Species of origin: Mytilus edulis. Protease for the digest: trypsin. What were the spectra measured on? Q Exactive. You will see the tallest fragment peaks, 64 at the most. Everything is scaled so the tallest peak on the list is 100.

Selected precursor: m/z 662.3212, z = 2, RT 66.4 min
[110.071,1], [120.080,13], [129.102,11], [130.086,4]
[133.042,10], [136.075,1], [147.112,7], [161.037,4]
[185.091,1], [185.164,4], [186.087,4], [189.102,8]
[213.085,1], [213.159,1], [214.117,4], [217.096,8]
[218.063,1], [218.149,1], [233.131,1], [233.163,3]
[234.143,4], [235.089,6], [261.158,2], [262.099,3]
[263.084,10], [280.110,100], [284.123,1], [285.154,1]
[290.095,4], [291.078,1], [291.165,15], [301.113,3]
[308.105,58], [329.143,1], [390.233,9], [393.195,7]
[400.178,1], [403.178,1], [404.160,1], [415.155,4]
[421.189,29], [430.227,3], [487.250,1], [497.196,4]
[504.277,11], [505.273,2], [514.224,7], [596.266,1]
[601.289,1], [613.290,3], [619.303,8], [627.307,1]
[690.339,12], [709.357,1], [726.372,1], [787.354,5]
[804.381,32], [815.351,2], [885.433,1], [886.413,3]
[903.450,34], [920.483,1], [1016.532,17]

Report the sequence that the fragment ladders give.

From precursor m/z 662.3212 and charge 2+, the neutral mass comes to 1322.628 Da.

y ladder as read from the C-terminus, with water plus a proton (19.018) as the base:
y1 147.112: +128.094 = K
y2 234.143: +87.031 = S
y3 291.165: +57.022 = G
y4 390.233: +99.068 = V
y5 504.277: +114.044 = N
y6 619.303: +115.026 = D
y7 690.339: +71.036 = A
y8 804.381: +114.042 = N
y9 903.450: +99.069 = V
y10 1016.532: +113.082 = L/I
Spacing between the final y ion and MH+: 307.10 = tentatively C(+57.02) + F, order unknown

b series, reading in from the N-terminus, initial value a proton (1.007):
b2 308.105: +307.098 = tentatively C(+57.02) + F, order unknown
b3 421.189: +113.084 = L/I

So far the sequence reads (307.098 Da)LVNADNVGSK, with masses in place of the unread parts. I and L are not distinguished.

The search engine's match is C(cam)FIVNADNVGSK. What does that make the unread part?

- C(cam)F: calculated 307.099, observed 307.098
Calculated mass 1322.629 Da; observed 1322.628 Da.

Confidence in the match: confident, 99%
Marked peaks: 147.112 y1+, 234.143 y2+, 291.165 y3+, 390.233 y4+, 504.277 y5+, 619.303 y6+, 690.339 y7+, 804.381 y8+, 903.450 y9+, 1016.532 y10+, 308.105 b2+, 421.189 b3+, 129.102 y1-H2O+, 130.086 y1-NH3+, 487.250 y5-NH3+, 601.289 y6-H2O+, 787.354 y8-NH3+, 885.433 y9-H2O+, 290.095 b2-H2O+, 403.178 b3-H2O+, 133.042 a1+, 280.110 a2+, 393.195 a3+, 185.164 IV-CO internal, 186.087 NA internal, 213.159 IV internal, 214.117 VN internal, 233.163 FI-CO internal, 261.158 FI internal, 285.154 VNA internal, 301.113 NAD internal, 329.143 DNV internal, 400.178 VNAD internal, 415.155 NADN internal, 120.080 Imm-F